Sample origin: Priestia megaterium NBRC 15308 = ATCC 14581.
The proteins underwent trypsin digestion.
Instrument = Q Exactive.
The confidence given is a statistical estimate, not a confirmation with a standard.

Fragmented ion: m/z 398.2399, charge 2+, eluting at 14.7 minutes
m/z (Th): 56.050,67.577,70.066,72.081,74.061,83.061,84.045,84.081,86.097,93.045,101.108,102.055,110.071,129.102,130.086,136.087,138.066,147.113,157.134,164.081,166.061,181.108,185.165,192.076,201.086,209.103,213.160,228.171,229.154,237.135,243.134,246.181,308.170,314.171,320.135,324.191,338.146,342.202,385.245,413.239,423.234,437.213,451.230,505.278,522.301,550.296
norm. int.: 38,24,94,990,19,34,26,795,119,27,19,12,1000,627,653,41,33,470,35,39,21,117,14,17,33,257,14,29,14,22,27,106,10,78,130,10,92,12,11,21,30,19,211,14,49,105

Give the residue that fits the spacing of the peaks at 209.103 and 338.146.
The difference is 129.043, which corresponds to glutamate (E), residue mass 129.043.

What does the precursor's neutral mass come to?
From (m/z − 1.00728) × 2 we get 794.465 Da.

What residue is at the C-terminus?
The residue is lysine (K).

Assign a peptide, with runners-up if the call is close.
HAELVVK, 99%

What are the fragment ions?
72.081 is imm V; 84.045 is imm E-H2O; 84.081 is imm K-NH3; 86.097 is imm L/I; 101.108 is imm K; 102.055 is imm E; 110.071 is imm H; 129.102 is y1-H2O; 130.086 is y1-NH3; 147.113 is y1; 181.108 is a2; 185.165 is LV-CO internal; 201.086 is AE internal; 209.103 is b2; 213.160 is LV internal; 228.171 is y2-H2O; 229.154 is y2-NH3; 243.134 is EL internal; 246.181 is y2; 314.171 is AEL internal; 320.135 is b3-H2O; 324.191 is ELV-H2O internal; 338.146 is b3; 342.202 is ELV internal; 413.239 is AELV internal; 423.234 is a4; 451.230 is b4; 522.301 is a5; 550.296 is b5

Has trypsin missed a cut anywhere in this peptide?
None were missed.

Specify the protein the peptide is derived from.
Trigger factor (tig, A0A0B6AMQ8), residues 149 to 155.

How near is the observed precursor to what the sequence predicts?
That is an error of +0.3 ppm, since the calculated m/z is 398.2398.